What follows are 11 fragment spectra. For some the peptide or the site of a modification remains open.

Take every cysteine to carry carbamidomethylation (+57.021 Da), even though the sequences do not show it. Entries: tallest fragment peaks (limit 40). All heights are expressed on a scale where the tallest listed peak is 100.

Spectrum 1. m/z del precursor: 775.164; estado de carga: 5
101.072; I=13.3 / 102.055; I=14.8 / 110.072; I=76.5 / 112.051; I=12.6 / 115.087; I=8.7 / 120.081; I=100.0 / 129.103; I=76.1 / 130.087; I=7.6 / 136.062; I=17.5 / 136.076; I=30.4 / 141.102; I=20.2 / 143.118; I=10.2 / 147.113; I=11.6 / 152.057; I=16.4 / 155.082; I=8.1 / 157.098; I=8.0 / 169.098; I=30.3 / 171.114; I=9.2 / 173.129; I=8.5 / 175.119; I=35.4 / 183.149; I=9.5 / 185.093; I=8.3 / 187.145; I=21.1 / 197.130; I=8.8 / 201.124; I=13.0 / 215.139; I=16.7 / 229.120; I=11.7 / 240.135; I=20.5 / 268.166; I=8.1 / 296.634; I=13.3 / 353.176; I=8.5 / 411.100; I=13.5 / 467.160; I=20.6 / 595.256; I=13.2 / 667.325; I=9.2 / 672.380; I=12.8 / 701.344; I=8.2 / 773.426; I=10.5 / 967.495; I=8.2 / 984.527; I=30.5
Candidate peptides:
1. HGGRDS[Phospho]LSGIEKPAVEASENYTHNEQPNTGNLNVR picked at isotope +1 (55%)
Peak annotations: y1 175.119, y6 672.380, y7 773.426, y9 984.527, b11²⁺ 595.256, y9-NH3 967.495, b6-H3PO4²⁺ 296.634, b7-H3PO4²⁺ 353.176, int PAV 268.166, imm Q 101.072, imm E 102.055, imm H 110.072, imm Y 136.076

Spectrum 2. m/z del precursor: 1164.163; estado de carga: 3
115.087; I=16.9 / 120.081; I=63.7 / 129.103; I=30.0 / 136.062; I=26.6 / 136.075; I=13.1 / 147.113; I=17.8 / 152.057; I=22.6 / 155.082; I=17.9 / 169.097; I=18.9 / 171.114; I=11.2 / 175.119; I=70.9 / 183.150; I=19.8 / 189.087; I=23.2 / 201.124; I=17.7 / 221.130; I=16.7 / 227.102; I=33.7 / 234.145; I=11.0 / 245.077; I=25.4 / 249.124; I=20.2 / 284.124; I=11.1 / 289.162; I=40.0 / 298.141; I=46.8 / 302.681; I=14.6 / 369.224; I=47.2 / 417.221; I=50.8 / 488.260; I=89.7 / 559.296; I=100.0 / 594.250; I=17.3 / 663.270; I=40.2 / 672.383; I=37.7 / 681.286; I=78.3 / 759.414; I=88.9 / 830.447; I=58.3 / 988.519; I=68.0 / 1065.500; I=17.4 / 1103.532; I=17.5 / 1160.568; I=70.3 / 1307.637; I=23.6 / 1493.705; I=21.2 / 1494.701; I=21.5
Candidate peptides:
1. SSS[Phospho]TGPEAPLTEAEDEDSIGEFGDGTASLAAQNR picked at isotope +1 (20%)
2. S[Phospho]SSTGPEAPLTEAEDEDSIGEFGDGTASLAAQNR picked at isotope +1 (20%)
3. SSST[Phospho]GPEAPLTEAEDEDSIGEFGDGTASLAAQNR picked at isotope +1 (20%)
4. SS[Phospho]STGPEAPLTEAEDEDSIGEFGDGTASLAAQNR picked at isotope +1 (20%)
Too few site-determining ions to place the modification firmly.
Peak annotations, taking the likeliest candidate: y1 175.119, y2 289.162, y3 417.221, y4 488.260, y5 559.296, y6 672.383, y7 759.414, y8 830.447, y10 988.519, y12 1160.568, y13 1307.637, y15 1493.705, int GP 155.082, int AP 169.097, int IG 171.114, int SI 201.124, int PE 227.102, int ED 245.077, int GPE 284.124, int PEA 298.141, imm F 120.081, y15 iso1 1494.701

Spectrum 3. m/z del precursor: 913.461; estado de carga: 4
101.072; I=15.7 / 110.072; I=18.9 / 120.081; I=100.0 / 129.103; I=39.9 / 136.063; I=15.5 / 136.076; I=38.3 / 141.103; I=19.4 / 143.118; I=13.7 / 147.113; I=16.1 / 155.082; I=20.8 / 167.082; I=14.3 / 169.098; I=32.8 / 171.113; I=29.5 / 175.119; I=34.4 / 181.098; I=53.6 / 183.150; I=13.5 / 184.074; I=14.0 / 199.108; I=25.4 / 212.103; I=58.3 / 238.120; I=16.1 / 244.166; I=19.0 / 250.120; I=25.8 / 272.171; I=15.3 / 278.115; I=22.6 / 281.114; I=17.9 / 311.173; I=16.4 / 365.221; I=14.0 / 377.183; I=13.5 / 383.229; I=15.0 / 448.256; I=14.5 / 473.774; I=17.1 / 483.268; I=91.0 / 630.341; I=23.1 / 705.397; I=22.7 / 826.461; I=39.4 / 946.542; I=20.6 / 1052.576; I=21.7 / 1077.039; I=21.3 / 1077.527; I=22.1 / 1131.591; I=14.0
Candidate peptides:
1. VAS[Phospho]PAPSIPALTPTIPNVTGGYQSQAHSPVFPPNR picked at isotope +2 (25%)
2. VASPAPSIPALT[Phospho]PTIPNVTGGYQSQAHSPVFPPNR picked at isotope +2 (15%)
3. VASPAPS[Phospho]IPALTPTIPNVTGGYQSQAHSPVFPPNR picked at isotope +2 (10%)
Too few site-determining ions to place the modification firmly.
Peak annotations, taking the likeliest candidate: y1 175.119, y4 483.268, y5 630.341, y7 826.461, y20²⁺ 1077.039, b2 171.113, b8-H3PO4 705.397, a2 143.118, int PA-CO 141.103, int PA 169.098, int TP-H2O 181.098, int TP 199.108, int PN 212.103, int GGY 278.115, int PNV 311.173, int PALT 383.229, imm Q 101.072, imm H 110.072, imm F 120.081, imm Y 136.076

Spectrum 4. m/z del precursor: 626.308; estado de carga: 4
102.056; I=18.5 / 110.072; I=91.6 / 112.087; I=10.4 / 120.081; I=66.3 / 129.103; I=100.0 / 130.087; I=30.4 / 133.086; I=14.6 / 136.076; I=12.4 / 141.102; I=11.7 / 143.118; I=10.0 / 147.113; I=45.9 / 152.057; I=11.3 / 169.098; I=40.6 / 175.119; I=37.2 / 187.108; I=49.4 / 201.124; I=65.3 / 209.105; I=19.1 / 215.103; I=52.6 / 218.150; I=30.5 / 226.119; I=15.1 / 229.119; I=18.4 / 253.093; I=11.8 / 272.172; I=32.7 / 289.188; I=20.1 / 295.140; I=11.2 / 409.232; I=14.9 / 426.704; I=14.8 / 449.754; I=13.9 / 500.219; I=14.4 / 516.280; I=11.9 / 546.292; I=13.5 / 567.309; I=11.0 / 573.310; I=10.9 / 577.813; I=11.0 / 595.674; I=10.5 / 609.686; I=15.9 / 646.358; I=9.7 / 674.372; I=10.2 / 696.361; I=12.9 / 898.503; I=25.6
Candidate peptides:
1. KDQQSQHM[Oxidation]IPQS[Phospho]VPAALHHPR picked at isotope +1 (90%)
PTMs: oxidation on M8 and phosphorylation on S12
Chemical formula: C103H166N35O34PS
Calculated monoisotopic mass: 2500.1795 Da
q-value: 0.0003
Species: Neurospora crassa
Peak annotations: y1 175.119, y2 272.172, y3 409.232, y4 546.292, y8 898.503, y8²⁺ 449.754, b7²⁺ 426.704, b8²⁺ 500.219, y12-H3PO4²⁺ 646.358, b2-H2O 226.119, imm H 110.072, imm R-NH3 112.087

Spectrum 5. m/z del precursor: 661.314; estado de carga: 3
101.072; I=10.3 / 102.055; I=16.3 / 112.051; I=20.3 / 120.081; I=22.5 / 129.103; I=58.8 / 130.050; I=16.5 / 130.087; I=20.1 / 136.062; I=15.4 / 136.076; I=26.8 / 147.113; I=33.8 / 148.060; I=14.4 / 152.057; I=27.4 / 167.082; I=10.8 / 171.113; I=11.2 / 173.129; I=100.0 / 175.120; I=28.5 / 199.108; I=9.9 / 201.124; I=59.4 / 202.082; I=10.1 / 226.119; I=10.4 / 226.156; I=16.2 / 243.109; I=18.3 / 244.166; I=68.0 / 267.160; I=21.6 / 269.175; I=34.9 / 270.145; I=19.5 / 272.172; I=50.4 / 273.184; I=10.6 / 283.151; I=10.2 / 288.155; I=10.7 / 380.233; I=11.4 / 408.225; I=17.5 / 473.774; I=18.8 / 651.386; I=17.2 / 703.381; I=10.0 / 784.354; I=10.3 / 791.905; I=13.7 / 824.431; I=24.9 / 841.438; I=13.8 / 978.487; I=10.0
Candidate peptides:
1. GRS[Phospho]PVIS[Phospho]PTDSPRPLNK picked at isotope +1 (20%)
2. NQY[Phospho]TFDSVPPTPGPGVPK picked at isotope +1 (15%)
3. GRS[Phospho]PVISPTDS[Phospho]PRPLNK picked at isotope +1 (10%)
4. GRSPVIS[Phospho]PTDS[Phospho]PRPLNK picked at isotope +1 (10%)
Peak annotations, taking the likeliest candidate: y1 147.113, y1-H2O 129.103, y1-NH3 130.087, y13-H3PO4²⁺ 703.381, y14-H2O²⁺ 791.905, b3-H3PO4 283.151

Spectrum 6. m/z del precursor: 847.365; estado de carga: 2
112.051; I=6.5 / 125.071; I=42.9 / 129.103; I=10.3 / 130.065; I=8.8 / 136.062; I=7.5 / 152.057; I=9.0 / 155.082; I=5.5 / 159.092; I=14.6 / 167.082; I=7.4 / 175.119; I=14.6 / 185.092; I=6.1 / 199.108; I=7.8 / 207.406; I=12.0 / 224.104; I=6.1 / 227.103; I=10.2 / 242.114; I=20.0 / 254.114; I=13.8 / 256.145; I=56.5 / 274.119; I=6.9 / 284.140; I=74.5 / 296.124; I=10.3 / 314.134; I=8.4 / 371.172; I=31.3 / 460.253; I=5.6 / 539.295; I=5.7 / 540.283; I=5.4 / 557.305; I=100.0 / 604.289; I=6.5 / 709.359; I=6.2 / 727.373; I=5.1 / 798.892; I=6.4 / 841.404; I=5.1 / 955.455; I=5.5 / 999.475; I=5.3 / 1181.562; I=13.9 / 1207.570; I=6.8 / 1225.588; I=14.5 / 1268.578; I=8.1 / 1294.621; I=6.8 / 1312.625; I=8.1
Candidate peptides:
1. PWSPESANTS[Phospho]PPSTR (80%)
2. PWSPESANT[Phospho]SPPSTR (15%)
Too few site-determining ions to place the modification firmly.
Species: Neurospora crassa
Peak annotations, taking the likeliest candidate: y1 175.119, y4 460.253, y5 557.305, b2 284.140, b3 371.172, y5-H2O 539.295, y5-NH3 540.283, y7-H3PO4 727.373, y12-H3PO4 1225.588, y13-H3PO4 1312.625, a2 256.145, int SP-H2O 167.082, int SP 185.092, int PE-CO 199.108, int PE 227.103, int WS 274.119, int SPE-H2O 296.124, int SPE 314.134, imm W 159.092

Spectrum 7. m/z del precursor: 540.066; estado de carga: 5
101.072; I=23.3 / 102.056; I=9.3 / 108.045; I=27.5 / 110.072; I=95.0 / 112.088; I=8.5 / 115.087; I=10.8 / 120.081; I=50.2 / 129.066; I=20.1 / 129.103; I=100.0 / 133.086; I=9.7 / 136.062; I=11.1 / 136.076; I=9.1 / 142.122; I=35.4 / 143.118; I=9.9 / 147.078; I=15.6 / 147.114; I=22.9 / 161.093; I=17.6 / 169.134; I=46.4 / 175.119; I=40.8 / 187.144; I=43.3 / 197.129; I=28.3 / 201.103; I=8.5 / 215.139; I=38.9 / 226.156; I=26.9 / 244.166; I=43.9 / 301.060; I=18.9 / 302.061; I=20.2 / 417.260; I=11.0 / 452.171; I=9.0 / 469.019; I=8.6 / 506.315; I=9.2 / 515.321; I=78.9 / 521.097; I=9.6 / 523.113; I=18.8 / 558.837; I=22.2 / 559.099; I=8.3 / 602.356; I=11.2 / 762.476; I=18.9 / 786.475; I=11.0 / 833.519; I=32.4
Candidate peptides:
1. LTSSSDHQLQS[Phospho]NNSSPVAHRPKPK picked at isotope +1 (45%)
2. LTSSS[Phospho]DHQLQSNNSSPVAHRPKPK picked at isotope +1 (15%)
3. LTSS[Phospho]SDHQLQSNNSSPVAHRPKPK picked at isotope +1 (10%)
4. LTS[Phospho]SSDHQLQSNNSSPVAHRPKPK picked at isotope +1 (10%)
Too few site-determining ions to place the modification firmly.
Peak annotations, taking the likeliest candidate: y1 147.114, y2 244.166, y6 762.476, y7 833.519, y7²⁺ 417.260, y9²⁺ 515.321, y10²⁺ 558.837, y11²⁺ 602.356, b2 215.139, y1-H2O 129.103, y2-H2O 226.156, b2-H2O 197.129, a2 187.144, imm Q 101.072, imm H 110.072, imm R-NH3 112.088

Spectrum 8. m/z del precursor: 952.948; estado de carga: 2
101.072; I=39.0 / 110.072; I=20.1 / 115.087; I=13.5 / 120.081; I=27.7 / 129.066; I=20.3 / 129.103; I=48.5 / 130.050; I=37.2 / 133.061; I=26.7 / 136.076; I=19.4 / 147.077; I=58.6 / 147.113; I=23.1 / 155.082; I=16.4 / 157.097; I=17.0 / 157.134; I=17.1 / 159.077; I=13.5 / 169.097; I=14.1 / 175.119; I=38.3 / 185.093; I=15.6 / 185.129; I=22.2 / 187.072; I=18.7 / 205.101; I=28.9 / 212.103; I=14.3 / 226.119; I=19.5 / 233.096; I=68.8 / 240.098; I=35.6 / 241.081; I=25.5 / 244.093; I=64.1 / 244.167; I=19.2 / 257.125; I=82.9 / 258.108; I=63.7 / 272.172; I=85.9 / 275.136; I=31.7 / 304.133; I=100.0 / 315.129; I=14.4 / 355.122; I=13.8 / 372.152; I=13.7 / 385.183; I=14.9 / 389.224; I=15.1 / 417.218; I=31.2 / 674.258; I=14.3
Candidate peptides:
1. TMAILDAGDSDILADQQQ (85%)
PTMs: none
Chemical formula: C78H129N21O32S
Calculated monoisotopic mass: 1903.8833 Da
Species: Neurospora crassa
Peak annotations: y1 147.077, y2 275.136, b2 233.096, b3 304.133, b4 417.218, y1-H2O 129.066, y1-NH3 130.050, y2-H2O 257.125, y2-NH3 258.108, y3-H2O 385.183, a2 205.101, a4 389.224, int DAG 244.093, int ADQ 315.129, int DQQ 372.152, imm Q 101.072

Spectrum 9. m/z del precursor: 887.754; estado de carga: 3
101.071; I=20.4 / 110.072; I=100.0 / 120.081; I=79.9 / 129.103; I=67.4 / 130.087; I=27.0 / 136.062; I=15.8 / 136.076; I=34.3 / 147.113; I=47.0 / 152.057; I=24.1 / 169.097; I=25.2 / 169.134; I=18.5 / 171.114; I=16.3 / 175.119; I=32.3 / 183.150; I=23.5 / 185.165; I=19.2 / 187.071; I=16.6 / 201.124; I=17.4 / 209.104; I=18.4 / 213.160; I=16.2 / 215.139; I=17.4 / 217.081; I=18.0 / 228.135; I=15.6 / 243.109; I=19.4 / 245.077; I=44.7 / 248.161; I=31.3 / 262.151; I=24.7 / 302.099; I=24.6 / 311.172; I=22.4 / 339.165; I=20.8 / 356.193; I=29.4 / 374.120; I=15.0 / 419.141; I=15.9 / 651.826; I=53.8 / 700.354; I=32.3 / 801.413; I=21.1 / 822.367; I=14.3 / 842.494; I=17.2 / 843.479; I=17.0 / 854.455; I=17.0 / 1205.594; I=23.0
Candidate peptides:
1. S[Phospho]NSDHIQIALTPPPTSHYSLSSAR picked at isotope +2 (30%)
2. S[Phospho]N[Deamidated]SDHIQIALTPPPTSHYSLSSAR picked at isotope +1 (15%)
3. SNSDHIQIALT[Phospho]PPPTSHYSLSSAR picked at isotope +2 (10%)
Peak annotations, taking the likeliest candidate: y1 175.119, y11 1205.594, y12²⁺ 651.826, y13²⁺ 700.354, imm Q 101.071, imm H 110.072, imm Y 136.076

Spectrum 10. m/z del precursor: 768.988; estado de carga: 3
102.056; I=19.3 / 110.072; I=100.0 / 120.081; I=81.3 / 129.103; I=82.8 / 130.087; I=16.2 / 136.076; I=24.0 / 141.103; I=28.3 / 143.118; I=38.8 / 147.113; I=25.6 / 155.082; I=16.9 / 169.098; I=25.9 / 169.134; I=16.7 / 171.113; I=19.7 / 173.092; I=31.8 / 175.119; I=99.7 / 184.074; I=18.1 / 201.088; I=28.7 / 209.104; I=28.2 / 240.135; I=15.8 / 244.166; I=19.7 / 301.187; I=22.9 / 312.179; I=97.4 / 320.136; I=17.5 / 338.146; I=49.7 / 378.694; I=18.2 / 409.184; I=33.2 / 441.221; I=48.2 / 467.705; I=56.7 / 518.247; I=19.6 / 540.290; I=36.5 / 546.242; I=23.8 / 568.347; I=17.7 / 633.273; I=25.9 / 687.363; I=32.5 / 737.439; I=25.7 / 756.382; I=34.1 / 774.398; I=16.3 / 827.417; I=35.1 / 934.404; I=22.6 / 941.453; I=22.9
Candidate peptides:
1. AEHAHSVSDAGSDNAS[Phospho]FVEHR picked at isotope +2 (95%)
PTMs: phosphorylation on S16
Chemical formula: C91H136N31O38P
Calculated monoisotopic mass: 2301.9400 Da
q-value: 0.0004
Species: Neurospora crassa
Peak annotations: y1 175.119, y2 312.179, y3 441.221, y4 540.290, y5 687.363, b2 201.088, b3 338.146, b4 409.184, b5 546.242, b6 633.273, b9 934.404, b9²⁺ 467.705, y6-H3PO4 756.382, y6-H3PO4²⁺ 378.694, y7-H3PO4 827.417, y8-H3PO4 941.453, b3-H2O 320.136, a2 173.092, a5 518.247, int HA 209.104, imm E 102.056, imm H 110.072, imm F 120.081

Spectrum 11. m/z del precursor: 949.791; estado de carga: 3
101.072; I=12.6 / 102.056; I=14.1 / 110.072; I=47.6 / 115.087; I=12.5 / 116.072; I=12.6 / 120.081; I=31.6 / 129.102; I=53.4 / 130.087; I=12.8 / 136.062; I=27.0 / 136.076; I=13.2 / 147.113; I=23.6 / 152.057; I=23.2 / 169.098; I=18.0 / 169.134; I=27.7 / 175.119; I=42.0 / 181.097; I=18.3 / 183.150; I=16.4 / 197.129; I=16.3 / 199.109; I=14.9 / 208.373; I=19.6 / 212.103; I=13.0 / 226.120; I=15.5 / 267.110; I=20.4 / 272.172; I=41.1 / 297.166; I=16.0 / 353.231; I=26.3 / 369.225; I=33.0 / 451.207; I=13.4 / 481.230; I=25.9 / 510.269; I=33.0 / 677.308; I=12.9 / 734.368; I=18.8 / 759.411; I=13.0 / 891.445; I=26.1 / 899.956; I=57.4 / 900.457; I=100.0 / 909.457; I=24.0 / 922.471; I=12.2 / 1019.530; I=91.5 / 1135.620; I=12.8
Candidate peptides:
1. IRT[Phospho]PEPT[Phospho]PVPTLVHEPPAAGQEPPR picked at isotope +1 (45%)
2. IRT[Phospho]PEPTPVPT[Phospho]LVHEPPAAGQEPPR picked at isotope +1 (25%)
Too few site-determining ions to place the modification firmly.
Peak annotations, taking the likeliest candidate: y1 175.119, y2 272.172, y3 369.225, y9 922.471, y10 1019.530, y10²⁺ 510.269, b3 451.207, b5 677.308, b3-H3PO4 353.231, imm Q 101.072, imm E 102.056, imm H 110.072

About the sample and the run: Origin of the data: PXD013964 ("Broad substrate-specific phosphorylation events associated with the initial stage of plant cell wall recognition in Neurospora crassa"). Species: Neurospora crassa. Protease used: trypsin. Acquired on Q Exactive.